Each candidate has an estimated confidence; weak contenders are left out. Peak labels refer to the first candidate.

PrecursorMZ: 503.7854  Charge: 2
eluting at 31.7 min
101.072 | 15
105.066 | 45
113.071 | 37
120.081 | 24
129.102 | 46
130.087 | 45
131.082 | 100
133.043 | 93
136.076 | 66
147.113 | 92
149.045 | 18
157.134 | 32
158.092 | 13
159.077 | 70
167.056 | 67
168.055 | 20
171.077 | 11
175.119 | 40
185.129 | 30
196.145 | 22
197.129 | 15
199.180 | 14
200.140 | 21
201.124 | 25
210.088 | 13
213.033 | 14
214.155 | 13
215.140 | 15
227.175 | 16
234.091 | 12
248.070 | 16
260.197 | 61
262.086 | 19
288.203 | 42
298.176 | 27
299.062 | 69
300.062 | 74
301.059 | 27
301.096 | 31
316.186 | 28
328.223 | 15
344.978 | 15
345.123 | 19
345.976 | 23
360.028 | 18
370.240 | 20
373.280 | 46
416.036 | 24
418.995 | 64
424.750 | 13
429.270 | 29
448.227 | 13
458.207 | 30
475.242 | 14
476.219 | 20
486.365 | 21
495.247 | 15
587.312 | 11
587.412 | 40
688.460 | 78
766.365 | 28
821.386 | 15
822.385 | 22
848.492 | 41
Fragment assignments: 147.113 -> y1 +K, 260.197 -> y2 +I, 373.280 -> y3 +I, 486.365 -> y4 +I, 587.412 -> y5 +T, 688.460 -> y6 +T, 848.492 -> y7 +C(+57.02), 424.750 -> y7 2+, 159.077 -> b2 +AS, 129.102 -> y1-H2O, 130.087 -> y1-NH3, 301.096 -> b3-H2O, 131.082 -> a2, 298.176 -> int TTI-H2O, 316.186 -> int TTI, 328.223 -> int TII, 429.270 -> int TTII, 476.219 -> int C(+57.02)TTI, 133.043 -> imm C(cam)
Top hit: ASC(+57.02)TTIIIK (99%)
Modified residues: carbamidomethylation on C3
Theoretical neutral mass: 1005.5529 Da
Precursor error: +3.4 ppm
Explained intensity: 43%
Backbone bonds with an ion: 7 of 8
Organism: Chlamydomonas reinhardtii
Neutral mass: 1005.556 Da
Order not fixed by the main ion series: A1-S2

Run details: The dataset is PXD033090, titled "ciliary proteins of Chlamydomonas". The analysed material came from Chlamydomonas reinhardtii. Sample conditions: strain: 21gr (CC-1690, mt+); genotype: wild type; material: cilia. Proteins were cut into peptides with trypsin. Tandem mass spectra were obtained on Q Exactive HF by means of HCD fragmentation.